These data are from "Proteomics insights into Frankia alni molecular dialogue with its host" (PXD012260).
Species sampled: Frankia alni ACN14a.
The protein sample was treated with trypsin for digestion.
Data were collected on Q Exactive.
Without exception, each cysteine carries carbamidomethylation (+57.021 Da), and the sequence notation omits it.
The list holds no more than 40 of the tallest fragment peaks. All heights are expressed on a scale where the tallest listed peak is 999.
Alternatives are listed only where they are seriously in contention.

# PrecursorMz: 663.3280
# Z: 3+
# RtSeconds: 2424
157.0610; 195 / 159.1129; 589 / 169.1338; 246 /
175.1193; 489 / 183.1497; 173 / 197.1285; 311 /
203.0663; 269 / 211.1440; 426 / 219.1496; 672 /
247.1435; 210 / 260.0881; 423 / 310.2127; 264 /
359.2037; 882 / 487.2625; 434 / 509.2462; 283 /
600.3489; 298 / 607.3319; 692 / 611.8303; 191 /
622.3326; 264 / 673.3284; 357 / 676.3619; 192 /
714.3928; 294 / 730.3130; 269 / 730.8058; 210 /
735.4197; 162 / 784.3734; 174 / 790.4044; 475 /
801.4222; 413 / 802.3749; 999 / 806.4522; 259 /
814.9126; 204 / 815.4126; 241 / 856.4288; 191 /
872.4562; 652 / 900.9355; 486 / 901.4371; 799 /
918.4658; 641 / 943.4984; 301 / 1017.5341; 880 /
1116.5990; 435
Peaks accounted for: {"y1": 175.1193, "y3": 359.2037, "y4": 487.2625, "y5": 600.3489, "y6": 714.3928, "y7": 801.4222, "y8": 872.4562, "y9": 943.4984, "b2": 203.0663, "b3": 260.0881, "y15-NH3 2+": 856.4288}
Peptide: SDGLFQHM[+15.9949]LAASNLQPSR
Confidence in the match: firm
Mods: oxidation on M8 | Molecular formula: C84H134N26O28S | Mass error: +2.0 ppm | Cleavages seen: 10 of 17 | Protein match: Uncharacterized protein (FRAAL1240, Q0RRB9) | Location: 184-201 | Taxon: Frankia alni | Observed mass: 1986.962 Da
Further peaks fit a co-eluting peptide: LPVVQNATDLTR (2+, m/z 663.87): b2 211.1440, b3 310.2127, y6 676.3619, y7 790.4044, y8 918.4658, y9 1017.5341, y10 1116.5990